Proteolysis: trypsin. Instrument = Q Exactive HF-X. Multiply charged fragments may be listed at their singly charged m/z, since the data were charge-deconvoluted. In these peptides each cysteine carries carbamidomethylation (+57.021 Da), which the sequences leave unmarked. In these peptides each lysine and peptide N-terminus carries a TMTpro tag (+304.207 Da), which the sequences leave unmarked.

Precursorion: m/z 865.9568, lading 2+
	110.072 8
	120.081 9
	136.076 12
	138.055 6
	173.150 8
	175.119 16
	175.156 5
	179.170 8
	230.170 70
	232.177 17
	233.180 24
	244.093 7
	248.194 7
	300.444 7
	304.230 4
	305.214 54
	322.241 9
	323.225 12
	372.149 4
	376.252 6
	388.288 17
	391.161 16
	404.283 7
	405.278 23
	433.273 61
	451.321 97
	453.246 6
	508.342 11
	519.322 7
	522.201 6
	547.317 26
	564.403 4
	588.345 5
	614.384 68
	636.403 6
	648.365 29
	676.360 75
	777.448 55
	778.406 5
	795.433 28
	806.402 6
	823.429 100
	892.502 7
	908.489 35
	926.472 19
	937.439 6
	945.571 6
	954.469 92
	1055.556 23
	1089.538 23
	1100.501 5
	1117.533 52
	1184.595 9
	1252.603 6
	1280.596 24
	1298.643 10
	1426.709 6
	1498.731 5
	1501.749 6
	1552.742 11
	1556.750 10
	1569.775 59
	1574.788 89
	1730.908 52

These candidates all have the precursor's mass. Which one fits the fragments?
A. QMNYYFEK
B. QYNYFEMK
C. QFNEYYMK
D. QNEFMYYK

Answer D: QNEFMYYK.

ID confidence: 99%
Fragment assignments: 120.081 is immonium F; 136.076 is immonium Y; 244.093 is internal NE; 305.214 is cleaved tag; 391.161 is internal NEF; 405.278 is a1; 433.273 is b1; 451.321 is y1; 519.322 is a2; 522.201 is internal NEFM; 547.317 is b2; 614.384 is y2; 648.365 is a3; 676.360 is b3; 777.448 is y3; 795.433 is a4; 806.402 is b4-17; 823.429 is b4; 908.489 is y4; 926.472 is a5; 937.439 is b5-17; 954.469 is b5; 1055.556 is y5; 1089.538 is a6; 1100.501 is b6-17; 1117.533 is b6; 1184.595 is y6; 1252.603 is a7; 1280.596 is b7; 1298.643 is y7; 1730.908 is prec